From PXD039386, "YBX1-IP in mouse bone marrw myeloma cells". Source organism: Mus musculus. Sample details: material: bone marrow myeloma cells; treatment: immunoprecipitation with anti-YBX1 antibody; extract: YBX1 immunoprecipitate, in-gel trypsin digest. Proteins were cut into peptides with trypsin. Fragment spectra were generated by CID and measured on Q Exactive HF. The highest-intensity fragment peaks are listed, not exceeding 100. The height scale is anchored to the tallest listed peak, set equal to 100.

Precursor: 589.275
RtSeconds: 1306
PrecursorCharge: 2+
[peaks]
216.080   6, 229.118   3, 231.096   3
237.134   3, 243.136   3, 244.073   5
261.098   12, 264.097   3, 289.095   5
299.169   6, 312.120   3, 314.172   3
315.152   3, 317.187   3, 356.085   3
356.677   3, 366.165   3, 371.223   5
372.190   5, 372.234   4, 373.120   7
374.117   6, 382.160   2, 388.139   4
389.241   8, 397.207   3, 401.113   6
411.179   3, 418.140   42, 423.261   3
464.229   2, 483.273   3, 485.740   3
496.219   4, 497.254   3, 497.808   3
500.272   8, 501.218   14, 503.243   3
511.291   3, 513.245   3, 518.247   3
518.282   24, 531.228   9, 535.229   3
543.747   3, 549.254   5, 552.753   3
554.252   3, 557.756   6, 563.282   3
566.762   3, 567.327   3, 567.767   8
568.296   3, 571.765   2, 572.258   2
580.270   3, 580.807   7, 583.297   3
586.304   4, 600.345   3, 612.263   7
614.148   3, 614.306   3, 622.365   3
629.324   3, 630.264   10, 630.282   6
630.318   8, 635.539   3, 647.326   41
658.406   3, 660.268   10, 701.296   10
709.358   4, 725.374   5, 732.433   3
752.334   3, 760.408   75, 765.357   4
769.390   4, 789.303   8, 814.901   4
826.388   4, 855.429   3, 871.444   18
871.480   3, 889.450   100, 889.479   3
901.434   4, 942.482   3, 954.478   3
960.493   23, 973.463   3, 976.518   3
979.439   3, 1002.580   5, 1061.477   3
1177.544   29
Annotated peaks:
- y3 +ELK, 389.241
- y4 +E, 518.282
- y5 +E, 647.326
- y6 +L, 760.408
- y7 +E, 889.450
- y8 +A, 960.493
- b2 +[Carbamidomethyl]-C[Carbamidomethyl]A, 289.095
- b3 +E, 418.140
- b4 +L, 531.228
- b5 +E, 660.268
- b6 +E, 789.303
- y3-H2O, 371.223
- y4-H2O, 500.272
- y5-H2O, 629.324
- y6-NH3(2+), 372.190
- y7-H2O, 871.444
- y8-H2O, 942.482
- a2, 261.098
- p-H2O(2+), 580.270
- p, 1177.544
- internal EL, 243.136
- internal AEL, 314.172
- internal EEE, 388.139
- internal ELEE, 501.218
Candidates, best first:
1. [Carbamidomethyl]-C[Carbamidomethyl]AELEEELK 0.90
Modified residues: carbamidomethylation on the N-terminus and carbamidomethylation on C1
Chemical formula: C48H80N12O20S
Calculated monoisotopic mass: 1176.5333 Da
Intensity explained: 61%
Organism: Mus musculus
Neutral mass: 1176.535 Da
Residues the ladder does not order: E7-K9